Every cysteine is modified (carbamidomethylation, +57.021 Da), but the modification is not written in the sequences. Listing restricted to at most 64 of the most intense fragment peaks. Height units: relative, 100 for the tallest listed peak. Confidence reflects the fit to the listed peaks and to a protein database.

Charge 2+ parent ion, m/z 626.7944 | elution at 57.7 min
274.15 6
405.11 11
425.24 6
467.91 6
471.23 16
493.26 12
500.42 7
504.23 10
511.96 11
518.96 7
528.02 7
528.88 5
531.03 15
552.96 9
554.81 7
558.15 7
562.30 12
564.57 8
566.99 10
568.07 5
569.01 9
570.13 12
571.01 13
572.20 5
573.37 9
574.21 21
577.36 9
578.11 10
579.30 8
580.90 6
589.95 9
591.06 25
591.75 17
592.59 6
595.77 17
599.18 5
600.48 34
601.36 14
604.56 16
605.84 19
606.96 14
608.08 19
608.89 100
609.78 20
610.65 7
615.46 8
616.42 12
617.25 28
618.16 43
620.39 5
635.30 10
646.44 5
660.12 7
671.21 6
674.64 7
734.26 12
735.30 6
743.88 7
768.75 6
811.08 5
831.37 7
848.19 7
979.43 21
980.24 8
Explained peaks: 405.11 = y3 +TER, 504.23 = y4 +V, 635.30 = y5 +M, 734.26 = y6 +V, 979.43 = y8 +NM, 570.13 = y9 2+ +C, 274.15 = b2 +IC, 518.96 = b4 +NM, 831.37 = b7-NH3, 735.30 = y6 isotope, 980.24 = y8 isotope
Top candidate: ICNMVMVTER, 0.98
Molecular formula: C50H89N15O16S3; Theoretical neutral mass: 1251.5774 Da; Precursor error: -2.5 ppm; Explained intensity: 14%; Cleavages seen: 6 of 9; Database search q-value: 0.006; Order taken from the database: N3-M4, T8-R10

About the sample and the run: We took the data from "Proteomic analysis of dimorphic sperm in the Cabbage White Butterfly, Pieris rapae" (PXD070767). Sample source (organism): Pieris rapae rapae. Sperm from ejaculatory duct separated by panning in PBS with protease inhibitor, pelleted; tryptic peptides on 50 cm PepMap C18, 240 min gradient, Orbitrap Fusion Lumos DDA positive mode, CID MS2; label-free quantification in Proteome Discoverer 2.4. The sample: health: wild-caught adult male. The digesting enzyme was trypsin. Fragmentation: CID; instrument: Orbitrap Fusion Lumos. Fragment m/z values are accurate only to about 0.5.